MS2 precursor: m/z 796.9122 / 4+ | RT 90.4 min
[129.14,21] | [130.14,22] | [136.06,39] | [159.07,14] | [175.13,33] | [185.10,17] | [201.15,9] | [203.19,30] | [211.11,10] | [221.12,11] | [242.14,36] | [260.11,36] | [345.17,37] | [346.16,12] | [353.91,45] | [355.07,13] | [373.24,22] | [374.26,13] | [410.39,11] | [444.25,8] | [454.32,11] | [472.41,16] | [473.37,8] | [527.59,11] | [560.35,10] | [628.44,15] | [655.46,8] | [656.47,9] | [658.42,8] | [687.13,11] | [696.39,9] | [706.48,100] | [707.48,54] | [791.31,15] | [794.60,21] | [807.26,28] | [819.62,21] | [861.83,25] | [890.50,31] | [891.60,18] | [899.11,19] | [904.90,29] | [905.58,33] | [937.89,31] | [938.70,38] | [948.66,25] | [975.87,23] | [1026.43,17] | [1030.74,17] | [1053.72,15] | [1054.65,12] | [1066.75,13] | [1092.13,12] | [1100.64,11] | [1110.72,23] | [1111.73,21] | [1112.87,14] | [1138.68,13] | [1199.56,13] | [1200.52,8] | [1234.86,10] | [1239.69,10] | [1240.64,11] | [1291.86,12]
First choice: TTGIVMDSGDGVTHTVPIYEGYALPHAILR at M+1 [90%]
Chemical formula: C142H223N37O44S; Monoisotopic mass: 3182.6070 Da; Precursor neutral mass: 3183.620 Da (M+1 peak)
Fragment annotation: y(1)+ 175.13; y(3)++ 201.15; y(4)+ 472.41; y(6)+ 706.48; y(6)++ 353.91; y(7)+ 819.62; y(7)++ 410.39; y(8)+ 890.50; y(9)+ 1053.72; y(9)++ 527.59; y(10)+ 1110.72; y(11)+ 1239.69; y(18)++ 1026.43; y(26)+++ 937.89; b(2)+ 203.19; b(3)+ 260.11; b(4)+ 373.24; b(2)-H2O+ 185.10; b(3)-H2O+ 242.14; b(22)-H2O++ 1138.68; b(5)-H2O+ or y(4)-H2O+ 454.32; y(25)+++ or b(26)+++ 904.90; y(17)++ or y(27)+++ 975.87; immonium Y 136.06; y(6)+ isotope 707.48; y(9)+ isotope 1054.65

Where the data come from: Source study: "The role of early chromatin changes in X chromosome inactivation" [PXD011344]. Organism: Mus musculus. Sample conditions: strain: TX1072 female embryonic stem cell line or derived clone; material: embryonic stem cell nuclear extract; extract: anti-FLAG immunoprecipitation, on-bead digest. enzyme=trypsin. Fragment spectra were generated by HCD and measured on Orbitrap Fusion. Fragment m/z values are accurate only to about 0.5.